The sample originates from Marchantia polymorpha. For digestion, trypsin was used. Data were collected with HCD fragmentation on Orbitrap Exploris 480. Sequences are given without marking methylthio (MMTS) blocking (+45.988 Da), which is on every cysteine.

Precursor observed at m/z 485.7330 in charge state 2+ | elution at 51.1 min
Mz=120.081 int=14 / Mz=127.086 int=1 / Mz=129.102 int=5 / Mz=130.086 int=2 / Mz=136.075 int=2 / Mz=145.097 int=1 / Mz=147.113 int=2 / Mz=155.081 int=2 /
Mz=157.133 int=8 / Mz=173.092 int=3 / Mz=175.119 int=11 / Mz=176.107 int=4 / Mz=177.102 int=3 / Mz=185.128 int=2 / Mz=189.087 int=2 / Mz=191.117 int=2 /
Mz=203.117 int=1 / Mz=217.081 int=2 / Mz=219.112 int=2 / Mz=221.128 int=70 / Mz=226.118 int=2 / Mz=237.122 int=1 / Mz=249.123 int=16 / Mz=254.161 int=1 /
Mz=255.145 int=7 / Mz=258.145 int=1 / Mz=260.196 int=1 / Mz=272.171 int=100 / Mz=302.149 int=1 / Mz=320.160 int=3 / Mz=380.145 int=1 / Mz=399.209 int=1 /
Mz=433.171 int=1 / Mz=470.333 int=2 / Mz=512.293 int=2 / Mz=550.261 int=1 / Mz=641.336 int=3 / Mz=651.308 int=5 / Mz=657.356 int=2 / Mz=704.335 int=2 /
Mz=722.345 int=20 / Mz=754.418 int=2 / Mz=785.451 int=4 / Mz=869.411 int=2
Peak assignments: imm F at 120.081 | imm Y at 136.075 | internal AT-CO at 145.097 | internal AT-H2O at 155.081 | internal AT at 173.092 | y1 at 175.119 | internal FA-CO at 191.117 | internal FA at 219.112 | a2 at 221.128 | b2 at 249.123 | y2-H2O at 254.161 | y2-NH3 at 255.145 | y2 at 272.171 | b3-H2O at 302.149 | b3 at 320.160 | internal TYD at 380.145 | y4 at 550.261 | y5 at 651.308 | y6-H2O at 704.335 | y6 at 722.345 | y7 at 869.411
Suggested sequence: TFATYDPR
Posterior probability: 99%
Not ruled out: -
Formula: C44H63N11O14 | Monoisotopic mass: 969.4556 Da | Precursor mass error: -4.3 ppm | Matched intensity: 83% | Cleavages seen: 6 of 7 | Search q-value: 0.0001 | Taxon: Marchantia polymorpha